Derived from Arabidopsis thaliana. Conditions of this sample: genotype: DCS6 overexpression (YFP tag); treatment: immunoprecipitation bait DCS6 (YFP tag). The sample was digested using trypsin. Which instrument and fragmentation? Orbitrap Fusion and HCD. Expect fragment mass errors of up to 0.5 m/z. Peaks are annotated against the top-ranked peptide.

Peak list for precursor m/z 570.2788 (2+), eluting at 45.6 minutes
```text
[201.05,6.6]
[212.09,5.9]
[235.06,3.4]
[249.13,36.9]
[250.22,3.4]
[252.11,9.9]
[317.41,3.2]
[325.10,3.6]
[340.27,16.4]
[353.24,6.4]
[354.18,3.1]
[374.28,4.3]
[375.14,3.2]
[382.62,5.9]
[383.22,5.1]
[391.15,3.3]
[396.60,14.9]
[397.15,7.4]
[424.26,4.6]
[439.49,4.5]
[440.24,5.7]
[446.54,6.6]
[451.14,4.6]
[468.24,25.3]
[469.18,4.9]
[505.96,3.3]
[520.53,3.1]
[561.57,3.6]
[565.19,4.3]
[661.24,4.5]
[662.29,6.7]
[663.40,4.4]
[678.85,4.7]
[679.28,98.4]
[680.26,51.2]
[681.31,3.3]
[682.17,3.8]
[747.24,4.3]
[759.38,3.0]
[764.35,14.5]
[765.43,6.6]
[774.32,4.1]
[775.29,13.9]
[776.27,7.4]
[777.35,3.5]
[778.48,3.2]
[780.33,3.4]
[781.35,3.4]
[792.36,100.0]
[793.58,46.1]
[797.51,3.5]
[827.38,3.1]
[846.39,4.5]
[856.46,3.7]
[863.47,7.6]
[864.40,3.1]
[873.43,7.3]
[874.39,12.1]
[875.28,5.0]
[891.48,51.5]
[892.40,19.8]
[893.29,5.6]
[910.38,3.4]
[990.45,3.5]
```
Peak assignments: [(249.13, "y2"), (252.11, "b2"), (353.24, "b3"), (468.24, "b4"), (565.19, "b5"), (679.28, "b6"), (340.27, "b6++"), (792.36, "b7"), (396.60, "b7++"), (891.48, "b8"), (990.45, "b9"), (235.06, "b2-NH3"), (451.14, "b4-NH3"), (661.24, "b6-H2O"), (662.29, "b6-NH3"), (774.32, "b7-H2O"), (775.29, "b7-NH3"), (873.43, "b8-H2O"), (874.39, "b8-NH3"), (325.10, "a3"), (440.24, "a4"), (764.35, "a7"), (863.47, "a8"), (469.18, "b4 iso1"), (680.26, "b6 iso1"), (776.27, "b7-NH3 iso1"), (875.28, "b8-NH3 iso1"), (892.40, "b8 iso1")]
Best candidate: NHTDPNIVVM [99%]
Modified residues: none; Error: -0.9 ppm; Intensity explained: 74%; Observed mass: 1138.543 Da; Residues the ladder does not order: N1-H2